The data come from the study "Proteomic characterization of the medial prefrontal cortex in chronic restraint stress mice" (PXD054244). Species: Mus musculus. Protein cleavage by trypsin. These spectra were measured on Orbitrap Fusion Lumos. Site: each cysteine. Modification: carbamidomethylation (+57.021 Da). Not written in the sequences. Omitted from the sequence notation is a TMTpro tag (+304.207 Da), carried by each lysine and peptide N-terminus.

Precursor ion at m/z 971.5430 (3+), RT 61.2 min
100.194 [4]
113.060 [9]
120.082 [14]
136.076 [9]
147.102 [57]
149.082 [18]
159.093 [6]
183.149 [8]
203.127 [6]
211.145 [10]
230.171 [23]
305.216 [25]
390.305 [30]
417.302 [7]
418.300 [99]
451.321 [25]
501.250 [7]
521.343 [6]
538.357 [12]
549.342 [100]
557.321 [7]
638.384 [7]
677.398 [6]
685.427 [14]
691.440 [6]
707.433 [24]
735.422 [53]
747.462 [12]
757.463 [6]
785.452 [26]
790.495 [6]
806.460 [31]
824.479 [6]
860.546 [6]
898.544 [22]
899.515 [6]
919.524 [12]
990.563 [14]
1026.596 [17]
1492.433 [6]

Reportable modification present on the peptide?
No.

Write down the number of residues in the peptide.
21 residues in total.

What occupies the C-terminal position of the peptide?
It is lysine (K).

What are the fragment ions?
b1	418.300
a1	390.305
b4	785.452
cleaved tag	305.216
y1	451.321
b5	898.544
b6	1026.596
y3	685.427
y6	990.563
F immonium	120.082
y2	538.357
y5	919.524
Y immonium	136.076
b3	638.384
a4	757.463

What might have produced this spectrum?
LYGFLQSGDSLNPLLASFFSK
ID confidence: confident

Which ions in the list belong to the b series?
b1, b3, b4, b5 and b6.

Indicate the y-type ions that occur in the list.
y1, y2, y3, y5 and y6.

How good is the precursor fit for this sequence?
The m/z should be 971.5400 in theory, so the error is +3.1 ppm.